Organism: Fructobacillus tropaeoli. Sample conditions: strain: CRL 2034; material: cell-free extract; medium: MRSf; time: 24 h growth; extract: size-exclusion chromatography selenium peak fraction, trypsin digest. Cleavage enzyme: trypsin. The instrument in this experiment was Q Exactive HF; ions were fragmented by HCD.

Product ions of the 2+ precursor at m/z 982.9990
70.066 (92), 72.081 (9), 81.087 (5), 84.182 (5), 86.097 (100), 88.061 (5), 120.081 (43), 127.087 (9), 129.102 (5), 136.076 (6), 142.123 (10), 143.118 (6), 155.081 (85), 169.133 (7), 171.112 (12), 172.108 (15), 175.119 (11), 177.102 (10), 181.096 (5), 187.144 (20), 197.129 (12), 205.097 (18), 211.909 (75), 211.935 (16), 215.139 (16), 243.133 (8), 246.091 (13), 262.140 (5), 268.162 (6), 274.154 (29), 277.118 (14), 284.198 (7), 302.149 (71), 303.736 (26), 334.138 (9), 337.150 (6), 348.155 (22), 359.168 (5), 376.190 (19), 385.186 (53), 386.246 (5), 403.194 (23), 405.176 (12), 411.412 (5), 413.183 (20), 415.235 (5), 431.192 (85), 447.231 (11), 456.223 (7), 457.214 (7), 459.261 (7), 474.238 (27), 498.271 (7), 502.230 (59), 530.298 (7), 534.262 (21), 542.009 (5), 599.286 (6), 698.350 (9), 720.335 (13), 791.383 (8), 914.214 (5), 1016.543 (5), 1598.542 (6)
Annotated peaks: 70.066 -> imm. P, 72.081 -> imm. V, 86.097 -> imm. L/I, 120.081 -> imm. F, 136.076 -> imm. Y, 175.119 -> y1+, 187.144 -> a2+, 197.129 -> b2-H2O+, 215.139 -> b2+, 284.198 -> a3+, 302.149 -> int. PGF, 334.138 -> int. GFE, 348.155 -> int. FEA, 359.168 -> y3-NH3+, 376.190 -> y3+, 405.176 -> int. GFEA, 431.192 -> int. PGFE, 447.231 -> y4+, 459.261 -> int. PVYV, 498.271 -> b5-H2O+, 502.230 -> int. PGFEA, 530.298 -> int. PVYVA, 534.262 -> y5+, 599.286 -> int. PGFEAP, 698.350 -> b7-H2O+, 720.335 -> y6+, 791.383 -> y7+
Peptide: LTPGFEAPVYVAWSASNR 90%
Chemical formula: C91H133N23O26
Error: +2.2 ppm
Explained intensity: 55%
Protein: Glutamine synthetase (FTRO_0021440, A0A3F3GY18)
Location: 305-322
Neutral mass: 1963.983 Da
Residues whose order the peaks leave open: L1-T2, P3-V11, S16-N17